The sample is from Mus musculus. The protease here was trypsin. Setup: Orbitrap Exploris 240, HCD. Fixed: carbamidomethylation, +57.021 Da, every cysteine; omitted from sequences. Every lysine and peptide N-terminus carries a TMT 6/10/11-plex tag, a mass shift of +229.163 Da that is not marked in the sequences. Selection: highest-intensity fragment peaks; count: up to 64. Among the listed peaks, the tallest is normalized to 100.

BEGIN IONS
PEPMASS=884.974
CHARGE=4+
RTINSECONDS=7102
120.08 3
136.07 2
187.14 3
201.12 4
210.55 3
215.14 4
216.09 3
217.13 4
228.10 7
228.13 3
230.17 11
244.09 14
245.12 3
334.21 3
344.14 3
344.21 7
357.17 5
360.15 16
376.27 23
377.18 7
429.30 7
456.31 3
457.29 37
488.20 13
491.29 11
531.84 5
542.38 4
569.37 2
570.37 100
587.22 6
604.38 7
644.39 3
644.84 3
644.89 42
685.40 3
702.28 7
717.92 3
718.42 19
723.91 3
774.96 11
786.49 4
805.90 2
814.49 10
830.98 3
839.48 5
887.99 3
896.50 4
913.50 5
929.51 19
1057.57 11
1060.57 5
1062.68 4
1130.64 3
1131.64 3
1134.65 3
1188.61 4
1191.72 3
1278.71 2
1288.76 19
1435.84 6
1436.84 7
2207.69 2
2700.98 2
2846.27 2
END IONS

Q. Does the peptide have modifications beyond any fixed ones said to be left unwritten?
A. Negative.

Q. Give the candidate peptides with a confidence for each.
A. NIIPFDQMTIDDLNEIFPETKLDK - 99%

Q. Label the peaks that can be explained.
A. imm(F) = 120.08, int TI-CO = 187.14, int TI = 215.14, int DQ-CO = 216.09, int PF-CO = 217.13, int LN = 228.13, whole tag = 230.17, int DQ = 244.09, int PF = 245.12, int IDD = 344.14, b1 = 344.21, int LNE = 357.17, int PFD = 360.15, y1 = 376.27, a2 = 429.30, b2 = 457.29, int PFDQ = 488.20, y2 = 491.29, y5 2+ = 531.84, a3 = 542.38, b3 = 570.37, y3 = 604.38, y7 2+ = 644.89, int PETK = 685.40, y8 2+ = 718.42, y9 2+ = 774.96, a5 = 786.49, b5 = 814.49, y10 2+ = 839.48, y11-NH3 2+ = 887.99, y11 2+ = 896.50, int PETKLD = 913.50, b6 = 929.51, b7 = 1057.57, y5 = 1062.68, b8 = 1188.61, y6 = 1191.72, y7 = 1288.76, y8 = 1435.84, y8 iso1 = 1436.84